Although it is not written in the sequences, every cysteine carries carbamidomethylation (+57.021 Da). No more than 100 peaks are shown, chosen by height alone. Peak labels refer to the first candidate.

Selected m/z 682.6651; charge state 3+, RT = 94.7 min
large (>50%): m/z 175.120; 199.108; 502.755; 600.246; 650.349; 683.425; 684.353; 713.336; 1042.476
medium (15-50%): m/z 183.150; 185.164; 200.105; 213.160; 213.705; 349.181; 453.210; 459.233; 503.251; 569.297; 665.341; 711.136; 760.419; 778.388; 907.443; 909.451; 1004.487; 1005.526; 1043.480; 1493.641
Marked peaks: 713.336 [b6], 600.246 [b5], 650.349 [y6], 502.755 [y9++], 1042.476 [b9], 1043.480 [b9 iso1], 909.451 [y16++], 907.443 [y8], 1004.487 [y9], 453.210 [b4]
First choice: LDHSM[Oxidation]LLTDPEQAADFVK
Confidence in the match: fairly confident
Modifications: oxidation on M5
Molecular formula: C89H140N22O31S
Calculated mass: 2044.9776 Da
Precursor mass error: -2.0 ppm
Matched intensity: 38%
Precursor neutral mass: 2044.973 Da
Residues whose order the peaks leave open: L1-D2, H3-S4, L7-D9, E11-Q12, A13-K18

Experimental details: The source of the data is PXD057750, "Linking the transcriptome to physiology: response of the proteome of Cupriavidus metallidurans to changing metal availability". Biological source: Cupriavidus metallidurans CH34. Conditions of this sample: medium: Tris-buffered mineral salt medium with sodium gluconate. Digested with trypsin. Spectra from Orbitrap Exploris 480, fragmentation method HCD.